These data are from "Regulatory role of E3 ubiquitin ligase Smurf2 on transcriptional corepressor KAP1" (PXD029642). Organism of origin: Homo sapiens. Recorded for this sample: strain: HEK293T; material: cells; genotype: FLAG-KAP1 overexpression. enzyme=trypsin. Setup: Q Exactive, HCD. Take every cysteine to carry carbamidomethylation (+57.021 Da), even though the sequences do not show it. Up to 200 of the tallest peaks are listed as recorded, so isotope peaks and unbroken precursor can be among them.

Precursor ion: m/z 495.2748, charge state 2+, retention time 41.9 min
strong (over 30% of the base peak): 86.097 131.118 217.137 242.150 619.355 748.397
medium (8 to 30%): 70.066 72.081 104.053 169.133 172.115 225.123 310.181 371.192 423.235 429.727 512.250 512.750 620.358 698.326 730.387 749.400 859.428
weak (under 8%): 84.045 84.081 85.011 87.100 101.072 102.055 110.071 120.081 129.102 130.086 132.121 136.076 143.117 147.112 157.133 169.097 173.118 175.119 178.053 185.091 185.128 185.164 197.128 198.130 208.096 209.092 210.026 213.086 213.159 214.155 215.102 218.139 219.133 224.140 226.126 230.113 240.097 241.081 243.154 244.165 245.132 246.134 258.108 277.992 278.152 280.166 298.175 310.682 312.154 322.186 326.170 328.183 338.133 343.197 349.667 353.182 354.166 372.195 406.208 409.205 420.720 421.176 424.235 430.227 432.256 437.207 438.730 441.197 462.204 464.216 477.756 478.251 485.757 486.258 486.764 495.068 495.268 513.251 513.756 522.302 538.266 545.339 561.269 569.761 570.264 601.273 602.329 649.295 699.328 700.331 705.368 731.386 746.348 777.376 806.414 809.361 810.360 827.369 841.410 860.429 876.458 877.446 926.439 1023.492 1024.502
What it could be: {"LQEPVTFR": "99%"}
PTMs: none
Monoisotopic mass: 988.5342 Da
Precursor mass error: +0.9 ppm
Protein match: Zinc finger protein 8 (ZNF8, P17098)
Neutral mass: 988.535 Da
Residues the ladder does not order: none
Peak assignments:
P immonium 70.066
V immonium 72.081
E-H2O immonium 84.045
L/I immonium 86.097
L/I immonium isotope 87.100
Q immonium 101.072
E immonium 102.055
F immonium 120.081
internal PV-CO 169.133
y_1 175.119
internal PV 197.128
internal PV isotope 198.130
a_2 214.155
b_2-H2O 224.140
b_2-NH3 225.123
b_2-NH3 isotope 226.126
internal QE-CO 230.113
internal QE-H2O 240.097
b_2 242.150
b_2 isotope 243.154
internal QE 258.108
internal PVT-H2O 280.166
internal PVT 298.175
y_5^2+ 310.181
y_5^2+ isotope 310.682
y_2 322.186
internal EPV 326.170
a_3 343.197
b_3-H2O 353.182
b_3-NH3 354.166
b_3 371.192
b_3 isotope 372.195
y_3-NH3 406.208
y_3 423.235
y_3 isotope 424.235
y_7-H2O^2+ 429.727
y_7-H2O^2+ isotope 430.227
y_7^2+ 438.730
parent-NH3^2+ 486.764
y_4 522.302
y_5-NH3 602.329
y_5 619.355
y_5 isotope 620.358
y_6-H2O 730.387
y_6-H2O isotope 731.386
y_6 748.397
y_6 isotope 749.400
y_7-NH3 859.428
y_7-NH3 isotope 860.429
y_7 876.458
Looks chimeric with: MIVDPVEPHGEMK (3+, m/z 494.58): y_1 147.112, b_2 245.132, y_2 278.152, y_4 464.216, y_5 601.273, y_6 698.326, y_7 827.369, y_8 926.439, y_9 1023.492